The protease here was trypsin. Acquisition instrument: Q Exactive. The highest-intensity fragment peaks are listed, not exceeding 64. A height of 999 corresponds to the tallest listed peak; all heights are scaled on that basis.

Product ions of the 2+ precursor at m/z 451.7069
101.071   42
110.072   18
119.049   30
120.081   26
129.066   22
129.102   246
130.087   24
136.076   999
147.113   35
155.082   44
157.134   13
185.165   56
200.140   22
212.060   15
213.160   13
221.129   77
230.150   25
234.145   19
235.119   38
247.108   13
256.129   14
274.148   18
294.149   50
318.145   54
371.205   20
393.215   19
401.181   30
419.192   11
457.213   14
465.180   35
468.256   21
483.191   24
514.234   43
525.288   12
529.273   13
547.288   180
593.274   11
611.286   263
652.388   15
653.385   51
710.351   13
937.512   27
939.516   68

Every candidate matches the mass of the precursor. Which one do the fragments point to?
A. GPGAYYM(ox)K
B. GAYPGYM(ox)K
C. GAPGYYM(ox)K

Pick B, GAYPGYM(ox)K. b and y ions with a match: 4 for A, 6 for B and 4 for C.

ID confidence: 99%
Peak annotations:
| m/z | ion |
|---|---|
| 147.113 | y1 |
| 294.149 | y2 |
| 457.213 | y3 |
| 514.234 | y4 |
| 611.286 | y5 |
| 129.066 | b2 |
| 129.102 | y1-H2O |
| 130.087 | y1-NH3 |
| 230.150 | y2-CH4SO |
| 393.215 | y3-CH4SO |
| 547.288 | y5-CH4SO |
| 710.351 | y6-CH4SO |
| 101.071 | a2 |
| 155.082 | internal PG |
| 318.145 | internal YPG |
| 465.180 | internal PGYM(ox) |
| 136.076 | imm Y |